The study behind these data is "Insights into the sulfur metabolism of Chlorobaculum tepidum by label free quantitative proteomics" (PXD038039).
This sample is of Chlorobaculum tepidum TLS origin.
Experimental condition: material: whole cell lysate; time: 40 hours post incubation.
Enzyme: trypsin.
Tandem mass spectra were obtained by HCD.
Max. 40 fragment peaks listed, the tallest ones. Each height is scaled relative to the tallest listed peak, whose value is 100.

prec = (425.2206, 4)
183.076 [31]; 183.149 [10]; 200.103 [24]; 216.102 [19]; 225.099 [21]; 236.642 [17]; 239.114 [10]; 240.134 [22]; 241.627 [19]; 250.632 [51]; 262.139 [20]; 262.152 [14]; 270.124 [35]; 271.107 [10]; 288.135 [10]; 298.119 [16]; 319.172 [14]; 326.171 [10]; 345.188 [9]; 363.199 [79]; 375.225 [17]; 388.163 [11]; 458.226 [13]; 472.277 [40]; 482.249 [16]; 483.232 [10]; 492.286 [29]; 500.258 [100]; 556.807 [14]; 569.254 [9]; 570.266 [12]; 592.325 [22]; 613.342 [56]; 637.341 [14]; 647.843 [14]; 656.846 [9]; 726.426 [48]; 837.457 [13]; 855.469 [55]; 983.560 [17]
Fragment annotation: 262.152 y2, 363.199 y3, 500.258 y4, 250.632 y4^2, 613.342 y5, 726.426 y6, 855.469 y7, 983.560 y8, 492.286 y8^2, 556.807 y9^2, 592.325 y10^2, 656.846 y11^2, 200.103 b2, 345.188 y3-H2O, 482.249 y4-H2O, 483.232 y4-NH3, 241.627 y4-H2O^2, 837.457 y7-H2O, 647.843 y11-H2O^2, 183.076 b2-NH3, 239.114 HT internal, 458.226 EAEK internal
Possible identities: {"AQWEAEKELIHTSR": "99%"}
Molecular formula: C74H116N22O24
Share of listed intensity explained: 68%